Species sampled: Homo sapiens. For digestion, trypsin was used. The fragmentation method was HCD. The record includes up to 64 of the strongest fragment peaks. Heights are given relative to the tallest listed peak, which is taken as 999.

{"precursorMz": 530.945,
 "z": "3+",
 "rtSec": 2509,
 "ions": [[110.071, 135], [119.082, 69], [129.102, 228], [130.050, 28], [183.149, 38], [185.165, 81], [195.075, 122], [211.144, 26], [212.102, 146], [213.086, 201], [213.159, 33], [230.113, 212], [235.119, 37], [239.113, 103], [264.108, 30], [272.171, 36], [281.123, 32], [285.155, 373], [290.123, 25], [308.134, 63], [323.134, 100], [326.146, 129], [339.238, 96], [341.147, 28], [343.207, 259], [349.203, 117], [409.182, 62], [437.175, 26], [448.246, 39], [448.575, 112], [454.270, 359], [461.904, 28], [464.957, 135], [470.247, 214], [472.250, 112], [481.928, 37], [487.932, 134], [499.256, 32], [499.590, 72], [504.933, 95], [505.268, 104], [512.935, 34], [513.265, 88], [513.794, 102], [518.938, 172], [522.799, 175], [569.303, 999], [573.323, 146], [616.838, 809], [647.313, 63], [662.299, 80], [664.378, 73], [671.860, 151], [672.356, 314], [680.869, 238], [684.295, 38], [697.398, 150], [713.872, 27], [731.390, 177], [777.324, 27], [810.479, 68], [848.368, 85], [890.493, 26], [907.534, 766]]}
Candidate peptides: {"(ac)-STQSTHPLKPEAPR": 0.99}
Modifications: acetylation on the N-terminus
Calculated monoisotopic mass: 1589.8162 Da
Cleavages seen: 12 of 13
Taxon: Homo sapiens
Precursor neutral mass: 1589.813 Da
Order taken from the database: P13-R14
Ions assigned: 569.303 y5, 616.838 y11^2, 907.534 y8, 285.155 y5^2, 454.270 y8^2, 672.356 y12-17^2, 343.207 y3, 680.869 y12^2, 230.113 int. TQ, 213.086 b2-18, 731.390 y13^2, 522.799 y9^2, 671.860 y12-18^2, 697.398 y6, 573.323 y10^2, 212.102 int. TQ-18, 110.071 imm. H, 487.932 y13^3, 326.146 int. STH, 349.203 y6^2, 472.250 y4, 239.113 int. TH, 513.794 y9-18^2, 339.238 int. PLK, 810.479 y7, 308.134 int. STH-18, 684.295 b6, 183.149 int. PL-28, 235.119 int. HP, 272.171 y2, 341.147 b3-18, 130.050 b1, 211.144 int. PL